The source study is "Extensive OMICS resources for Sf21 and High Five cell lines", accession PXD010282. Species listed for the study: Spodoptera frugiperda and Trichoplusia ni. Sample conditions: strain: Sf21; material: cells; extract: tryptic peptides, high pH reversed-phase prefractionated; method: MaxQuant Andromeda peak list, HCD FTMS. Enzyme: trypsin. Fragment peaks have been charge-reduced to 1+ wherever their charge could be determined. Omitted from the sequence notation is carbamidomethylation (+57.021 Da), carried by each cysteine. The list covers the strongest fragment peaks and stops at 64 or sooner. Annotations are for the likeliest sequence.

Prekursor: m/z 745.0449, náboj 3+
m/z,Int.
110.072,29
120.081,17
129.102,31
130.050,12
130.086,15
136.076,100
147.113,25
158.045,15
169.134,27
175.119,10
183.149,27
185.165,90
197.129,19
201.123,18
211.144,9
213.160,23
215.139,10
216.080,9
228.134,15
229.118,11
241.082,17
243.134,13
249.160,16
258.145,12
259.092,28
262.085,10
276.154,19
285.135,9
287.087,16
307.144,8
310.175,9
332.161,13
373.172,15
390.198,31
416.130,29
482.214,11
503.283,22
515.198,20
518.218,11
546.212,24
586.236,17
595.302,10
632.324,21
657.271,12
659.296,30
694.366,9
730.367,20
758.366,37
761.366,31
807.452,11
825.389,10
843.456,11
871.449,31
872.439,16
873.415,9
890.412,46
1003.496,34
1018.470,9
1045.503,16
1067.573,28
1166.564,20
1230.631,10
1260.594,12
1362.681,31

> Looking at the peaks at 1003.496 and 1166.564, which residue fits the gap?
That is a gap of 163.068, so it matches tyrosine (Y) (residue mass 163.063).

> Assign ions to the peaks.
- 136.076: imm. Y
- 185.165: a2+
- 890.412: y7+
- 758.366: b6+
- 1003.496: y8+
- 1362.681: y11+
- 390.198: y3+
- 761.366: y6+
- 129.102: y1-H2O+
- 871.449: b7+
- 110.072: imm. H
- 259.092: internal EE
- 1067.573: b9+
- 183.149: internal IP-CO
- 169.134: internal PV-CO
- 147.113: y1+
- 546.212: internal NM[Oxidation]FH
- 213.160: b2+
- 503.283: y4+
- 632.324: y5+
- 1166.564: y9+
- 730.367: a6+
- 197.129: internal PV
- 276.154: y2+
- 120.081: imm. F
- 241.082: internal EE-H2O
- 373.172: y3-NH3+
- 228.134: internal IN
- 130.086: y1-NH3+
- 243.134: internal LE
- 258.145: y2-H2O+
- 843.456: a7+
- 807.452: b7-CH4SO+
- 1230.631: b10+
- 262.085: internal NM[Oxidation]
- 215.139: internal LE-CO
- 310.175: b3-NH3+
- 211.144: internal IP
- 285.135: internal FH
- 694.366: b6-CH4SO+

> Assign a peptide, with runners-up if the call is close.
1. VINM[Oxidation]FHIPVYLEEELNEK (probable, 85%)
2. VLNM[Oxidation]FHIPVYLEEELNEK (unlikely, 15%)

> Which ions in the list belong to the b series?
b2, b6, b7, b9 and b10.

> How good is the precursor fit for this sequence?
That is an error of -0.4 ppm, since the calculated m/z is 745.0452.

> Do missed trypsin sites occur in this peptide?
Zero.